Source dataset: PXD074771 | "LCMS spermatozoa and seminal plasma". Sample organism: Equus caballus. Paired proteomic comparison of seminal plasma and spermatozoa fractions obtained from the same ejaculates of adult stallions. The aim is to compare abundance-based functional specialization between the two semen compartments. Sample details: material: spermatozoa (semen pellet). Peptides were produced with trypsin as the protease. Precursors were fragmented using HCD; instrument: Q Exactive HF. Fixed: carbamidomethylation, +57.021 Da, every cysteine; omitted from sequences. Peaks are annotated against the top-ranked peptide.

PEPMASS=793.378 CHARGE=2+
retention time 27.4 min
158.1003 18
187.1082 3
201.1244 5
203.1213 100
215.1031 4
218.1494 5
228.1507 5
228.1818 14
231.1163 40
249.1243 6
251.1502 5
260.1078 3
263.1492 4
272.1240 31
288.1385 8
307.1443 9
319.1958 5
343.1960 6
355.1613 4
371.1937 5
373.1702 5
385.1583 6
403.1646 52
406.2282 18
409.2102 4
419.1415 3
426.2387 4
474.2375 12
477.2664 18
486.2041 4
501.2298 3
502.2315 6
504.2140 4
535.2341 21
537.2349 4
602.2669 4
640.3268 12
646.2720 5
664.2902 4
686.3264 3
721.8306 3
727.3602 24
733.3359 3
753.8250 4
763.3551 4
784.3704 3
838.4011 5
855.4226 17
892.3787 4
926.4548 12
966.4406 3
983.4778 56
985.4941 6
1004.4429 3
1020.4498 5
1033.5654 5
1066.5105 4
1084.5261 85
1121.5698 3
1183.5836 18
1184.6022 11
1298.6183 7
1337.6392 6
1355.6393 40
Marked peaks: 187.1082 DV-CO internal, 201.1244 y2-NH3, 203.1213 a2, 215.1031 DV internal, 218.1494 y2, 231.1163 b2, 272.1240 VGD internal, 288.1385 b3, 319.1958 y3, 371.1937 VGDV internal, 373.1702 GDVT internal, 385.1583 b4-H2O, 403.1646 b4, 406.2282 y4, 474.2375 a5, 477.2664 y5, 502.2315 b5, 640.3268 y6, 727.3602 y7, 784.3704 precursor-H2O(2+), 838.4011 y8-NH3, 855.4226 y8, 926.4548 y9, 966.4406 y10-NH3, 983.4778 y10, 1066.5105 y11-H2O, 1084.5261 y11, 1183.5836 y12, 1298.6183 y13, 1337.6392 y14-H2O, 1355.6393 y14
Sequence: MVGDVTGAQSYASTAK
Reliability: confident
Other candidates: none found
Matched intensity: 76% | Cleavages seen: 13 of 15 | Order not shown by the fragments: M1-V2, A15-K16